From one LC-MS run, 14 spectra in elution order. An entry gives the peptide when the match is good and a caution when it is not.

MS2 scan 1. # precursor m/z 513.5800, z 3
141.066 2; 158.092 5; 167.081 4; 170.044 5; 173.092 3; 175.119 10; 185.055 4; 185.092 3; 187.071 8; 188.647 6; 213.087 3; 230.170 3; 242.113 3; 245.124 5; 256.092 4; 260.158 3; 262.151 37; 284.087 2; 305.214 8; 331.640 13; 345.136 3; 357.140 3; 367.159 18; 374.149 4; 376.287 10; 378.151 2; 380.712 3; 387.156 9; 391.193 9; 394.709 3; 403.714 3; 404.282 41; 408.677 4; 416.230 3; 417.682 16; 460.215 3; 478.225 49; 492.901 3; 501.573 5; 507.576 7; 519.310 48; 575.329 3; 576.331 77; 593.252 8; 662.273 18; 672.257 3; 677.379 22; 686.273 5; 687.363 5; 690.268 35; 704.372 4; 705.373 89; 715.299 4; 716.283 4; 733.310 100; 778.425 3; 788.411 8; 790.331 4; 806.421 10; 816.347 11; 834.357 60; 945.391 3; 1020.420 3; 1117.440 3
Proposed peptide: [TMTpro]-VDGETAS[Dehydrated]DSESR
Confidence: 90%
Mass error: +0.1 ppm | Explained intensity: 86%
Marked peaks:
- int(AS[Dehydrated]), 141.066
- y1-NH3, 158.092
- int(TA), 173.092
- y1, 175.119
- int(S[Dehydrated]D), 185.055
- int(GE), 187.071
- int(TAS[Dehydrated]), 242.113
- y2-NH3, 245.124
- int(AS[Dehydrated]D), 256.092
- y2, 262.151
- intact tag, 305.214
- y6++, 331.640
- int(TAS[Dehydrated]D), 357.140
- y7++, 367.159
- a1, 376.287
- y3, 391.193
- b1, 404.282
- y8-H2O++, 408.677
- y8++, 417.682
- y4-H2O, 460.215
- y4, 478.225
- precursor-H2O+++, 507.576
- b2, 519.310
- b3, 576.331
- y5, 593.252
- y6, 662.273
- a4, 677.379
- b4-H2O, 687.363
- b4, 705.373
- y7-H2O, 715.299
- y7-NH3, 716.283
- y7, 733.310
- a5, 778.425
- b5-H2O, 788.411
- b5, 806.421
- y8-H2O, 816.347
- y8, 834.357
- y9-H2O, 945.391
- y10, 1020.420
- y11-H2O, 1117.440

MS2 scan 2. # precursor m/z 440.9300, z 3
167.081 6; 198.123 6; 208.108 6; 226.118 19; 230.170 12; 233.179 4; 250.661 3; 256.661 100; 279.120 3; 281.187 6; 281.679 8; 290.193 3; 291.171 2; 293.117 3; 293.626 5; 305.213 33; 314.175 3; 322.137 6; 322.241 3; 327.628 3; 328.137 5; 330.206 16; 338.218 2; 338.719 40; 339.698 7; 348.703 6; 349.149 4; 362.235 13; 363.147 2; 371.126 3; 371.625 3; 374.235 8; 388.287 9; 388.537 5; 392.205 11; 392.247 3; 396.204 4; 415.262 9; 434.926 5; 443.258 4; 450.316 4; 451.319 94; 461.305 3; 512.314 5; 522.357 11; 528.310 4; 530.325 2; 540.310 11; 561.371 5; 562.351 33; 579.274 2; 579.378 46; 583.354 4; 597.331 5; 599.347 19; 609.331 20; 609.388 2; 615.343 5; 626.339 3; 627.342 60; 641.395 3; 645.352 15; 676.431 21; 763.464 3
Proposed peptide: [TMTpro]-SS[Dehydrated]PSPQK[TMTpro]
Confidence: 70%
Alternatives: [TMTpro]-S[Dehydrated]SPSPQK[TMTpro] (confidence 15%)
Marked peaks (top candidate):
- int(S[Dehydrated]P), 167.081
- int(PQ-CO), 198.123
- int(PQ), 226.118
- y2-NH3++, 281.679
- y2++, 290.193
- intact tag, 305.213
- y3-NH3++, 330.206
- y3++, 338.719
- b1, 392.247
- precursor-H2O+++, 434.926
- b2-H2O, 443.258
- y1, 451.319
- a3, 530.325
- b3-H2O, 540.310
- y2-H2O, 561.371
- y2-NH3, 562.351
- y2, 579.378
- b4-H2O, 627.342
- b4, 645.352
- y3, 676.431
- y4, 763.464

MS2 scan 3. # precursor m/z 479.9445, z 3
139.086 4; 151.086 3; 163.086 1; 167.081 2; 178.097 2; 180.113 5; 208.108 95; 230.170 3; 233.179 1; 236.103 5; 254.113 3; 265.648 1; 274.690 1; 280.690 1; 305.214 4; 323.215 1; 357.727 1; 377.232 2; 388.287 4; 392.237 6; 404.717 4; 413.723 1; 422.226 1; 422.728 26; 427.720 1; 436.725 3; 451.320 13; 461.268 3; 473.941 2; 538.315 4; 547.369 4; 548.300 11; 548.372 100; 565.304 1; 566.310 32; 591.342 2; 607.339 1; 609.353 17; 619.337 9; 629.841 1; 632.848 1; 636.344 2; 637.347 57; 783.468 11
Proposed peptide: none found

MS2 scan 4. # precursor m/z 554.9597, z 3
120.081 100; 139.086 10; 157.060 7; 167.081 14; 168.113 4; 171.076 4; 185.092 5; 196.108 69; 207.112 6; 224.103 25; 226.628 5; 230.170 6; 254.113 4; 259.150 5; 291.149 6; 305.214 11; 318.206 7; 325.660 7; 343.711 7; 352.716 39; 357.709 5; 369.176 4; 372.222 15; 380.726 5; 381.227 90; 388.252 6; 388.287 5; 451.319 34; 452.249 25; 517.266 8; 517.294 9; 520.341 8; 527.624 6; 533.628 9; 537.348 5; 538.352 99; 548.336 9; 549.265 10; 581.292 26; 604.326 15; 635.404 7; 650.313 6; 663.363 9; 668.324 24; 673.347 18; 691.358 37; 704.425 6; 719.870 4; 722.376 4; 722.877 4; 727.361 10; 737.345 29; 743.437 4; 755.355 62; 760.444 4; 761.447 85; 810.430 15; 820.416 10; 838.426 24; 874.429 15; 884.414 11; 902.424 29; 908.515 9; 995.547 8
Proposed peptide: [TMTpro]-M[Oxidation]ESSFGS[Dehydrated]PSK[TMTpro]
Confidence: 90%
Mass error: -0.4 ppm | Explained intensity: 79%
Marked peaks:
- F immonium, 120.081
- int(S[Dehydrated]P-CO), 139.086
- int(S[Dehydrated]P), 167.081
- int(PS), 185.092
- int(GS[Dehydrated]P), 224.103
- int(S[Dehydrated]PS), 254.113
- intact tag, 305.214
- y3++, 318.206
- y4-H2O++, 343.711
- y4++, 352.716
- y5-H2O++, 372.222
- y5++, 381.227
- y1, 451.319
- b1, 452.249
- b2-CH4SO, 517.294
- y2-H2O, 520.341
- precursor-CH4SO+++, 533.628
- y2, 538.352
- b2, 581.292
- b3-CH4SO, 604.326
- y3, 635.404
- b3-H2O, 650.313
- b3, 668.324
- b4-CH4SO, 691.358
- y4, 704.425
- a4, 727.361
- b4-H2O, 737.345
- y5-H2O, 743.437
- b4, 755.355
- y5, 761.447
- b5-CH4SO, 838.426
- a5, 874.429
- b5-H2O, 884.414
- b5, 902.424
- y6, 908.515
- y7, 995.547

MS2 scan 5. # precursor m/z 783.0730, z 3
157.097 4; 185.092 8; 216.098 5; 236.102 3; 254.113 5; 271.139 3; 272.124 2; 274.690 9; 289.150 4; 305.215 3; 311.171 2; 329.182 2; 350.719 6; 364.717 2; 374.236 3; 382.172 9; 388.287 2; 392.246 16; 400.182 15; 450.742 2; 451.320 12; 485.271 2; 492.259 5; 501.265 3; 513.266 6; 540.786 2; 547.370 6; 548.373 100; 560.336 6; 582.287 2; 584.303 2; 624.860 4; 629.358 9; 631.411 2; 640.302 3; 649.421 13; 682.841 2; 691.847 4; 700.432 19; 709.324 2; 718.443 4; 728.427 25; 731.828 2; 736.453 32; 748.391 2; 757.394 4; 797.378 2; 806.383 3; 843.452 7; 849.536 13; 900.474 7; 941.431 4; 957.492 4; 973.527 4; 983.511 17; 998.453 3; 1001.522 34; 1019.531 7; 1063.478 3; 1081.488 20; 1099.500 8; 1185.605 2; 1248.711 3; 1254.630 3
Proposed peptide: [TMTpro]-SPASVN[Deamidated]GT[Phospho]PSSQLSTPK[TMTpro]
Confidence: 90%
Mass error: +0.3 ppm | Explained intensity: 71%
Marked peaks:
- int(PS-CO), 157.097
- int(PS), 185.092
- int(SQ), 216.098
- int(VN[Deamidated]G), 272.124
- y2++, 274.690
- intact tag, 305.215
- int(SQL-H2O), 311.171
- int(SQL), 329.182
- b1, 392.246
- int(PSSQ), 400.182
- y1, 451.320
- int(PSSQL), 513.266
- y2, 548.373
- b3, 560.336
- y9++, 624.860
- b4-H2O, 629.358
- y3-H2O, 631.411
- y3, 649.421
- y4-H2O, 718.443
- b5-H2O, 728.427
- y4, 736.453
- b6-H2O, 843.452
- y5, 849.536
- b7-H2O, 900.474
- b8-H3PO4, 1001.522
- b8-H2O, 1081.488
- b8, 1099.500
- b10-H3PO4, 1185.605
- y9, 1248.711

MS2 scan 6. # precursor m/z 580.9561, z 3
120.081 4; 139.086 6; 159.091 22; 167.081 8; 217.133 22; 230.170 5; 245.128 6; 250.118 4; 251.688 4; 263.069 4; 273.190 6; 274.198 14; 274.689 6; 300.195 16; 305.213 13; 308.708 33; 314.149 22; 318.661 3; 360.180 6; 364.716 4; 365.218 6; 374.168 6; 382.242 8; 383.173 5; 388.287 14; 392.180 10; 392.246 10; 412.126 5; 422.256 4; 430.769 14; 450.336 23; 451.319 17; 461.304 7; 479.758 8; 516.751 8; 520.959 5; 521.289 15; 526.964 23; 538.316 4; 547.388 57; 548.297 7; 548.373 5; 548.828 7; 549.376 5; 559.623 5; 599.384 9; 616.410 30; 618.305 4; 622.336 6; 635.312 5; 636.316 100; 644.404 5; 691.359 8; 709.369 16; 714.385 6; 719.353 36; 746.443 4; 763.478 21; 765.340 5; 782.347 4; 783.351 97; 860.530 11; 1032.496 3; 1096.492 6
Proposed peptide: [TMTpro]-SEDM[Oxidation]DFENK[TMTpro] via the M+2 peak
Confidence: 95%
Explained intensity: 35%
Marked peaks:
- F immonium, 120.081
- intact tag, 305.213
- b1, 392.246
- y1, 451.319
- b2, 521.289
- b3-H2O, 618.305
- b3, 636.316
- b4-CH4SO, 719.353
- b4-H2O, 765.340
- b4, 783.351

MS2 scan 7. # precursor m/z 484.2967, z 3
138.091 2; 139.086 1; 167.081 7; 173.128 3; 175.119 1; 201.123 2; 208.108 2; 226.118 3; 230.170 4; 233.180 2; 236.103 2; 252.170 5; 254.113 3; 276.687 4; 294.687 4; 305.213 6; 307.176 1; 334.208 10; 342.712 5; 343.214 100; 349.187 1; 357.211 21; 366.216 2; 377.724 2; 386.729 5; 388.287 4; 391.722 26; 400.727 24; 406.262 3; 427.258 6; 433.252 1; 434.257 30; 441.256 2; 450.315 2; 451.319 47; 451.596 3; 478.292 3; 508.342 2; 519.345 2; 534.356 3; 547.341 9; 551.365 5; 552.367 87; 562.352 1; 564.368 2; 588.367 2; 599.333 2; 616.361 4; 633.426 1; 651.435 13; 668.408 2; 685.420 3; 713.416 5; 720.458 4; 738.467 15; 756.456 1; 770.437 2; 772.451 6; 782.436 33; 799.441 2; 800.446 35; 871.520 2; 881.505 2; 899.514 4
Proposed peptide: [TMTpro]-EIS[Dehydrated]PSVTK[TMTpro]
Confidence: 85%
Mass error: -0.4 ppm | Explained intensity: 57%
Marked peaks:
- int(S[Dehydrated]P-CO), 139.086
- int(S[Dehydrated]P), 167.081
- int(VT-CO), 173.128
- int(VT), 201.123
- int(S[Dehydrated]PS-H2O), 236.103
- int(S[Dehydrated]PS), 254.113
- y2++, 276.687
- intact tag, 305.213
- a1, 406.262
- b1, 434.257
- y1, 451.319
- precursor-H2O+++, 478.292
- a2, 519.345
- y2-H2O, 534.356
- b2, 547.341
- y2, 552.367
- a3, 588.367
- b3, 616.361
- y3-H2O, 633.426
- y3, 651.435
- a4, 685.420
- b4, 713.416
- y4-H2O, 720.458
- y4, 738.467
- a5, 772.451
- b5-H2O, 782.436
- b5, 800.446
- a6, 871.520
- b6-H2O, 881.505
- b6, 899.514

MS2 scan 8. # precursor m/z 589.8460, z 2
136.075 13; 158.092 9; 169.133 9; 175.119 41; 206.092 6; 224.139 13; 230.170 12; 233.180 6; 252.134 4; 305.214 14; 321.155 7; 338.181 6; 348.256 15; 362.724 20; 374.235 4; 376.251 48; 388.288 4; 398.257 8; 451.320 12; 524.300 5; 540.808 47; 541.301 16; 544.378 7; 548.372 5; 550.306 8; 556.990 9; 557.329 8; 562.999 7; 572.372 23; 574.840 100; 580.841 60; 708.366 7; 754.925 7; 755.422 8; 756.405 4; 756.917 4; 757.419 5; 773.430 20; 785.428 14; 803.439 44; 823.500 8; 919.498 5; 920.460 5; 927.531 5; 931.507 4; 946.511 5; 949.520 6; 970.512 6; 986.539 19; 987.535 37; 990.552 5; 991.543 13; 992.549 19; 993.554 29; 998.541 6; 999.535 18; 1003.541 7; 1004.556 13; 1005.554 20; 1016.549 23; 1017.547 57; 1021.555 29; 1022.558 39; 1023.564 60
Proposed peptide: [TMTpro]-APVSS[Dehydrated]LYR
Confidence: 45%
Alternatives: [TMTpro]-APVS[Dehydrated]SLYR (confidence 45%)
Marked peaks (top candidate):
- Y immonium, 136.075
- y1-NH3, 158.092
- y1, 175.119
- y4-NH3++, 252.134
- intact tag, 305.214
- y2-NH3, 321.155
- y2, 338.181
- a1, 348.256
- b1, 376.251
- a3, 544.378
- b3, 572.372
- precursor-H2O++, 580.841
- y7-H2O, 785.428
- y7, 803.439
- b6-H2O, 823.500

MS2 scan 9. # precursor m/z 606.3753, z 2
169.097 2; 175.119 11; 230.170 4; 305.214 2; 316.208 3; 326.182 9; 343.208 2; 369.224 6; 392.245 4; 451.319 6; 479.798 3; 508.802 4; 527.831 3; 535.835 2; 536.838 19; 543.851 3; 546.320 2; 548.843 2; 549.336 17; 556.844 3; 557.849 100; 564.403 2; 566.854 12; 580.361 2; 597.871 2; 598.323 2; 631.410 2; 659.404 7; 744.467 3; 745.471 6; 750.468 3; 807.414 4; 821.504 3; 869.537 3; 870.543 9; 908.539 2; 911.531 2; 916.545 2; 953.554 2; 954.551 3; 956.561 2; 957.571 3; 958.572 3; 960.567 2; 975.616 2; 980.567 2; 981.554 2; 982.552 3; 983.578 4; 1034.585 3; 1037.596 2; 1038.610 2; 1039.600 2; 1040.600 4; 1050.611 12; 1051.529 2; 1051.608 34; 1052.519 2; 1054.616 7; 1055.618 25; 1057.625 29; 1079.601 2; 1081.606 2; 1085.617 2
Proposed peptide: [TMTpro]-SAT[Dehydrated]LPLPAR
Confidence: 35%
Marked peaks:
- y1, 175.119
- intact tag, 305.214
- y3-NH3, 326.182
- y3, 343.208
- b1, 392.245
- b3, 546.320
- a4, 631.410
- b4, 659.404
- b6, 869.537

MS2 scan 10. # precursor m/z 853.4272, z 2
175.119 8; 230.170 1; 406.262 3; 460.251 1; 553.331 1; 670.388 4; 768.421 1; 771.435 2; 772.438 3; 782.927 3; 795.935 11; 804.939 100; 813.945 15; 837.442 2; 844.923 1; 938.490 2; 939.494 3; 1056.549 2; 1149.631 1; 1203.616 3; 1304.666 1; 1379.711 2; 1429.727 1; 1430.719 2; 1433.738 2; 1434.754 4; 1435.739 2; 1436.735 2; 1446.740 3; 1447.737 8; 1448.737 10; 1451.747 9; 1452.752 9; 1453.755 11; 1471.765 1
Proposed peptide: [TMTpro]-TFSQS[Phospho]TPIGLDR
Confidence: 85%
Mass error: -0.6 ppm | Explained intensity: 12%
Marked peaks:
- y1, 175.119
- b1, 406.262
- y4, 460.251
- b2, 553.331
- y6, 670.388
- b4, 768.421
- y7, 771.435
- b5-H3PO4, 837.442
- b6-H3PO4, 938.490
- b6-H3PO4 isotope, 939.494

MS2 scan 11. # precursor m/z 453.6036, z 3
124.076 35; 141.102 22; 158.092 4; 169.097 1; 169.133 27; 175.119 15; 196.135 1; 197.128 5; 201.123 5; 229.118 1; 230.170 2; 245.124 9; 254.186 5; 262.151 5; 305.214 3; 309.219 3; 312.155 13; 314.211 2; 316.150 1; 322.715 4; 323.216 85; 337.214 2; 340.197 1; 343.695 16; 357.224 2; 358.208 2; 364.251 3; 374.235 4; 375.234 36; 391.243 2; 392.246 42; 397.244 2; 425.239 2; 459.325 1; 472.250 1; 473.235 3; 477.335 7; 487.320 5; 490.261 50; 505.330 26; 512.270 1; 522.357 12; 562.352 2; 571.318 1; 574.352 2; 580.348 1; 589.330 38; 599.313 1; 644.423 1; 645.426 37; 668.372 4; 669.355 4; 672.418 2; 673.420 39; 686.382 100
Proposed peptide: [TMTpro]-SLS[Dehydrated]VPVDLSR
Confidence: 90%
Mass error: -0.0 ppm | Explained intensity: 76%
Marked peaks:
- int(S[Dehydrated]V-CO), 141.102
- y1-NH3, 158.092
- int(S[Dehydrated]V), 169.097
- int(VP-CO), 169.133
- y1, 175.119
- int(VP), 197.128
- int(LS), 201.123
- int(DL), 229.118
- y2-NH3, 245.124
- y2, 262.151
- intact tag, 305.214
- int(PVD), 312.155
- int(DLS), 316.150
- y6++, 343.695
- y3-H2O, 357.224
- y3-NH3, 358.208
- a1, 364.251
- y3, 375.234
- b1, 392.246
- int(PVDL), 425.239
- y4-H2O, 472.250
- y4-NH3, 473.235
- a2, 477.335
- b2-H2O, 487.320
- y4, 490.261
- b2, 505.330
- int(PVDLS), 512.270
- y5-H2O, 571.318
- b3, 574.352
- y5, 589.330
- a4, 645.426
- y6-H2O, 668.372
- y6-NH3, 669.355
- b4, 673.420
- y6, 686.382

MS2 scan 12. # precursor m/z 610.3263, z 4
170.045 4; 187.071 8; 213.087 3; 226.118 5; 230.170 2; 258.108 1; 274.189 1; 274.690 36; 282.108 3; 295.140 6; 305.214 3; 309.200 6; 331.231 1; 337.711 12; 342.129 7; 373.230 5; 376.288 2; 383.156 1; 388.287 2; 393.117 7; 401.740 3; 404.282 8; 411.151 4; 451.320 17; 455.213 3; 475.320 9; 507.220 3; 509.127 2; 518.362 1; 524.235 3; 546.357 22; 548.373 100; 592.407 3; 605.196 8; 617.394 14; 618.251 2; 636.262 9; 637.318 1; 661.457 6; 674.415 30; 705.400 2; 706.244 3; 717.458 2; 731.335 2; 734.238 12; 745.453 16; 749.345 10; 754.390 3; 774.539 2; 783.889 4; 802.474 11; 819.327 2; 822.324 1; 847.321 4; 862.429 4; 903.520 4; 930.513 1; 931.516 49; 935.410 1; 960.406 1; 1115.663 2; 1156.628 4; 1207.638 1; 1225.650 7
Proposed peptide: [TMTpro]-VAAAGAGEPQS[Phospho]PDELLPK[TMTpro]
Confidence: 99%
Mass error: +0.4 ppm | Explained intensity: 79%
Marked peaks:
- int(GE), 187.071
- int(PD), 213.087
- int(PQ), 226.118
- int(AGE), 258.108
- y2++, 274.690
- intact tag, 305.214
- y3++, 331.231
- int(PDE), 342.129
- a1, 376.288
- int(PQS[Phospho]), 393.117
- b1, 404.282
- y1, 451.320
- int(PDEL), 455.213
- b2, 475.320
- int(S[Phospho]PDE), 509.127
- a3, 518.362
- b3, 546.357
- y2, 548.373
- int(PQS[Phospho]PD), 605.196
- b4, 617.394
- y3, 661.457
- b5, 674.415
- y10-H3PO4++, 705.400
- a6, 717.458
- int(PQS[Phospho]PDE), 734.238
- b6, 745.453
- y10++, 754.390
- y4, 774.539
- b7, 802.474
- a8, 903.520
- b8, 931.516
- y7, 1115.663
- b10, 1156.628
- b11-H3PO4, 1225.650

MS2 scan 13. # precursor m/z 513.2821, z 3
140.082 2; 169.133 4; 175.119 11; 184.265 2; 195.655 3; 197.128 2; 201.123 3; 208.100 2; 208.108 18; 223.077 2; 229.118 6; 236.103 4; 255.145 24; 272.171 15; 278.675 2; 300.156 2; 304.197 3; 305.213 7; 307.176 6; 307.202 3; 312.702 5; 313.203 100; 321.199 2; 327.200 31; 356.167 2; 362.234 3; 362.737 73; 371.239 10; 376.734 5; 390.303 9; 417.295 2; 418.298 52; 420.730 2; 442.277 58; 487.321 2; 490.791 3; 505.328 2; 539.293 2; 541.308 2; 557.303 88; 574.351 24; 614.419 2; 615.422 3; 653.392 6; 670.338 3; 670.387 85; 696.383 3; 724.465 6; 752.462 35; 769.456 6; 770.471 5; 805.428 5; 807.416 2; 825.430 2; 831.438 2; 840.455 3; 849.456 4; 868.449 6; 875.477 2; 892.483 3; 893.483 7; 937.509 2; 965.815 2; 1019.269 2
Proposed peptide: [TMTpro]-ISS[Phospho]PVLDAVPR
Confidence: 98%
Mass error: +0.5 ppm | Explained intensity: 54%
Marked peaks:
- int(PV-CO), 169.133
- y1, 175.119
- int(PV), 197.128
- int(LD-CO), 201.123
- int(LD), 229.118
- y2-NH3, 255.145
- y2, 272.171
- int(LDA), 300.156
- intact tag, 305.213
- y3, 371.239
- a1, 390.303
- b1, 418.298
- y4, 442.277
- b2-H2O, 487.321
- b2, 505.328
- y5-H2O, 539.293
- y5, 557.303
- b3-H3PO4, 574.351
- y6, 670.387
- y7, 769.456
- b5-H3PO4, 770.471
- a5, 840.455
- b5, 868.449

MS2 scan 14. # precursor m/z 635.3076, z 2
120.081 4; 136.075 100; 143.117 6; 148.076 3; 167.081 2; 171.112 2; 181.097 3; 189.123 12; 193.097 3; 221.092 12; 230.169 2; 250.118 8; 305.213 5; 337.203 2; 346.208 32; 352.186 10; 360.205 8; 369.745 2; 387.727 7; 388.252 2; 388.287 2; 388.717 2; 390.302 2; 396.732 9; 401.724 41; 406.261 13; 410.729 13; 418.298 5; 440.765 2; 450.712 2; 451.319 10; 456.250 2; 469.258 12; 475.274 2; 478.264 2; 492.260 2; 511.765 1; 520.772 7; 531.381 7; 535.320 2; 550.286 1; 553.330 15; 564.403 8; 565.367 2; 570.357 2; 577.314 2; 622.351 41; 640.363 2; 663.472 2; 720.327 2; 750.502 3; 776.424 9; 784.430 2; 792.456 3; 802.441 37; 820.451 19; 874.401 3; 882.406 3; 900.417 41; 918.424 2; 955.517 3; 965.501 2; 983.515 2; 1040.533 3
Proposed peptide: [TMTpro]-TFS[Phospho]PTYGL
Confidence: 99%
Mass error: -0.6 ppm | Explained intensity: 51%
Marked peaks:
- F immonium, 120.081
- Y immonium, 136.075
- y2-H2O, 171.112
- y2, 189.123
- int(YG-CO), 193.097
- int(YG), 221.092
- intact tag, 305.213
- y3, 352.186
- b1, 406.261
- b2-H2O, 535.320
- y5, 550.286
- b2, 553.330
- b3-H3PO4, 622.351
- b3, 720.327
- b5-H3PO4, 820.451
- b5-H2O, 900.417
- b5, 918.424
- b6-H3PO4, 983.515
- b7-H3PO4, 1040.533

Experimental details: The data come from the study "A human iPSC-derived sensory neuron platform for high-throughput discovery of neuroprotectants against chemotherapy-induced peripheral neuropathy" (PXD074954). Source organism: Homo sapiens. Recorded for this sample: run type: fraction series; extract: Fe-NTA phosphopeptide enrichment; fraction: 18. Digestion was done with trypsin. MS2 spectra: HCD, acquired on Orbitrap Ascend.